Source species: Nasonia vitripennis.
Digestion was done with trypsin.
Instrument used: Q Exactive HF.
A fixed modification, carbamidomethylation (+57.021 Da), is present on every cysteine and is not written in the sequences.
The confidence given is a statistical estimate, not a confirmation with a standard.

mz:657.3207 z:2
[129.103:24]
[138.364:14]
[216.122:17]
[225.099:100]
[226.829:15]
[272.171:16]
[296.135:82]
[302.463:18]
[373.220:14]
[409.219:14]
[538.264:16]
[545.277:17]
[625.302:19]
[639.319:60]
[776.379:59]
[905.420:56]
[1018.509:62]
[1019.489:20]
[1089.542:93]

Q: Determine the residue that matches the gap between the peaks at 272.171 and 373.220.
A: A residue mass of 101.048, that of threonine (T), matches the observed gap of 101.049.

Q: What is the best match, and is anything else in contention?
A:
- SHAIEHHETPR, confident, 99%

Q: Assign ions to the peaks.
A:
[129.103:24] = none
[138.364:14] = none
[216.122:17] = none
[225.099:100] = b2
[226.829:15] = none
[272.171:16] = y2
[296.135:82] = b3
[302.463:18] = none
[373.220:14] = y3
[409.219:14] = b4
[538.264:16] = b5
[545.277:17] = y9 2+
[625.302:19] = none
[639.319:60] = y5
[776.379:59] = y6
[905.420:56] = y7
[1018.509:62] = y8
[1019.489:20] = none
[1089.542:93] = y9

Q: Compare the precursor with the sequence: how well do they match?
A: The theoretical m/z is 657.3209, which gives an error of -0.3 ppm.